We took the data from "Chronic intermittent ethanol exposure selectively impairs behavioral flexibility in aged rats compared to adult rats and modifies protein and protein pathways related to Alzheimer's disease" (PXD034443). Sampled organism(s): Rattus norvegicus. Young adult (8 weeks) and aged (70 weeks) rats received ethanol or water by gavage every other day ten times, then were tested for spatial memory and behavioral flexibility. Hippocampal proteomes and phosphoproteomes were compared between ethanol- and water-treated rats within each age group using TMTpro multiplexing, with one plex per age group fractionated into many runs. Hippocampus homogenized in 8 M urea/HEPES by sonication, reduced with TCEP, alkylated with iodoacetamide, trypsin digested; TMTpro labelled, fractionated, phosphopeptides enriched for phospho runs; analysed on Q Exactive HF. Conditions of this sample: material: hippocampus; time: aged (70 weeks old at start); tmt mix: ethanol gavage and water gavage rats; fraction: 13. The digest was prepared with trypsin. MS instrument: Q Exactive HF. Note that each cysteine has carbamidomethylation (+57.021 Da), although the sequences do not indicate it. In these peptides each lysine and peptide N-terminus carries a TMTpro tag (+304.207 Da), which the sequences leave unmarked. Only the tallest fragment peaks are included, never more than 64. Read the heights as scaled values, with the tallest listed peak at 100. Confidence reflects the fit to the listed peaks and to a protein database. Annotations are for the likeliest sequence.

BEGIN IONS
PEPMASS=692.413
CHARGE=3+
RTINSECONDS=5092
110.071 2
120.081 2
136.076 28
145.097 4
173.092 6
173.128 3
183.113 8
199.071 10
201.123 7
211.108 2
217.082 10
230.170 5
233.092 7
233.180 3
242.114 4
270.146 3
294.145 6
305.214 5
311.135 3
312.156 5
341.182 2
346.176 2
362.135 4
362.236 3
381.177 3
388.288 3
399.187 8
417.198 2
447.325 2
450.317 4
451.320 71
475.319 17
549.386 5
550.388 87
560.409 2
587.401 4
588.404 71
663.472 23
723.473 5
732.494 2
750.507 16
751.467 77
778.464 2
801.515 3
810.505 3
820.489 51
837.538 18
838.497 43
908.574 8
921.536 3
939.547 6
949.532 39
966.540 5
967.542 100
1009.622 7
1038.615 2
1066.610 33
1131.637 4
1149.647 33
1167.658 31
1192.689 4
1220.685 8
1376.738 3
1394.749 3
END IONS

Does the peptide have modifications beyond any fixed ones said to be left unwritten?
None.

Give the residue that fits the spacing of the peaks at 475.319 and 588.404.
With a residue mass of 113.084, leucine or isoleucine (L/I) matches the gap of 113.085.

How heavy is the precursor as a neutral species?
Using (m/z − 1.00728) × 3, the mass is 2074.217 Da.

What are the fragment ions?
451.320 → y1 +K
550.388 → y2 +V
663.472 → y3 +L
750.507 → y4 +S
837.538 → y5 +S
908.574 → y6 +A
1009.622 → y7 +T
362.236 → b1 +G
475.319 → b2 +L
588.404 → b3 +L
751.467 → b4 +Y
838.497 → b5 +S
967.542 → b6 +E
1066.610 → b7 +V
1167.658 → b8 +T
732.494 → y4-H2O
820.489 → b5-H2O
949.532 → b6-H2O
1149.647 → b8-H2O
1220.685 → b9-H2O
1394.749 → b11-H2O
447.325 → a2
560.409 → a3
723.473 → a4
810.505 → a5
939.547 → a6
1038.615 → a7
145.097 → int TA-CO
173.092 → int TA
173.128 → int VT-CO
183.113 → int VT-H2O
199.071 → int SE-H2O
201.123 → int VT
217.082 → int SE
417.198 → int SEVT
136.076 → imm. Y
305.214 → tag ion

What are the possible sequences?
- GLLYSEVTASSLVK [99%]

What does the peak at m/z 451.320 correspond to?
m/z 451.320 = y1; the last residue (K), charge 1+.

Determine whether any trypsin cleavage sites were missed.
Zero missed sites.

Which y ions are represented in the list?
y1, y2, y3, y4, y5, y6 and y7.